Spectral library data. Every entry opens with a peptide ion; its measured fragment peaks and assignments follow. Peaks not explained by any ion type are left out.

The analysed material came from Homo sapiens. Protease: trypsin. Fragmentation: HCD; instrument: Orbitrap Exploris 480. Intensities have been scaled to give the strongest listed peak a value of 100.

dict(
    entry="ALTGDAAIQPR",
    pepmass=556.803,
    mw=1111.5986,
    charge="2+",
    Mz=[115.086, 131.081, 143.081, 157.133, 159.076, 175.118, 185.127, 187.144, 215.139, 226.118, 242.150, 255.144, 256.165, 272.170, 274.102, 286.177, 400.228, 513.311, 584.348, 655.384, 770.410, 827.431, 928.476],
    abundance=[6, 5, 5, 100, 11, 15, 60, 8, 6, 4, 6, 15, 8, 27, 16, 5, 18, 30, 42, 49, 27, 52, 68],
    ann=["AA-28 internal", "TG-28 internal", "AA internal", "a2", "TG internal", "y1", "b2", "LT-28 internal", "LT internal", "QP internal", "IQ internal", "y2-17", "AAI internal", "y2", "TGD internal", "b3", "y3", "y4", "y5", "y6", "y7", "y8", "y9"]
)
Estimated probability: 99%

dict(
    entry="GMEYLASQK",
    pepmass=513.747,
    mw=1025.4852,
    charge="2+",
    Mz=[129.102, 130.086, 136.075, 141.065, 147.112, 157.133, 159.076, 161.073, 185.128, 189.068, 216.096, 233.094, 249.158, 257.159, 258.142, 261.089, 265.117, 269.124, 273.665, 275.170, 277.155, 287.135, 293.112, 318.110, 344.191, 345.176, 348.189, 362.202, 388.185, 406.194, 415.229, 416.216, 433.238, 477.234, 546.324, 691.379, 692.356, 709.383, 820.415, 838.425],
    abundance=[59, 7, 11, 7, 18, 3, 2, 100, 5, 62, 10, 3, 5, 8, 14, 5, 11, 3, 2, 14, 7, 2, 11, 19, 4, 5, 4, 42, 11, 6, 9, 4, 56, 4, 43, 3, 3, 46, 14, 43],
    ann=["y1-18", "y1-17", "Y immonium", "AS-18 internal", "y1", "LA-28 internal", "AS internal", "a2", "LA internal", "b2", "SQ internal", "ME-28 internal", "YL-28 internal", "y2-18", "y2-17", "ME internal", "EY-28 internal", "ASQ-18 internal", "y5(2+)", "y2", "YL internal", "ASQ internal", "EY internal", "b3", "y3-18", "y3-17", "YLA internal", "y3", "EYL-18 internal", "EYL internal", "y4-18", "y4-17", "y4", "EYLA internal", "y5", "y6-18", "y6-17", "y6", "y7-18", "y7"]
)
Estimated probability: 99%

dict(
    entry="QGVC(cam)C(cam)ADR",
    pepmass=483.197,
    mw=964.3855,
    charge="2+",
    Mz=[112.086, 133.042, 158.091, 168.076, 169.060, 175.118, 186.086, 267.142, 268.127, 273.119, 285.154, 290.144, 341.123, 361.181, 474.190, 504.185, 521.210, 664.212, 681.240, 773.261, 780.307, 837.328],
    abundance=[6, 53, 17, 29, 34, 61, 63, 6, 19, 5, 21, 15, 15, 38, 91, 9, 74, 13, 100, 11, 26, 28],
    ann=["R-17 immonium", "C(cam) immonium", "a2", "b2-18", "b2-17", "y1", "b2", "b3-18", "b3-17", "y2-17", "b3", "y2", "y5(2+)", "y3", "prec-18(2+)", "y4-17", "y4", "y5-17", "y5", "b7-18", "y6", "y7"]
)
Estimated probability: 99%

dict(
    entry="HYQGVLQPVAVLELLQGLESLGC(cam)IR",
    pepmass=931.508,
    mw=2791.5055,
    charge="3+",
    Mz=[110.071, 136.075, 175.118, 268.164, 505.254, 511.772, 547.290, 596.825, 618.329, 653.365, 698.360, 705.369, 826.418, 834.416, 947.488, 1004.513, 1022.529, 1093.588, 1132.565, 1192.637, 1245.652],
    abundance=[24, 42, 51, 34, 75, 38, 85, 58, 20, 27, 28, 51, 100, 35, 33, 100, 26, 26, 58, 28, 30],
    ann=["H immonium", "Y immonium", "y1", "PVA internal", "y4", "b9(2+)", "b10(2+)", "b11(2+)", "y5", "b12(2+)", "b6", "y6", "b7", "y7", "y8", "y9", "b9", "b10", "y10", "b11", "y11"]
)
Estimated probability: 99%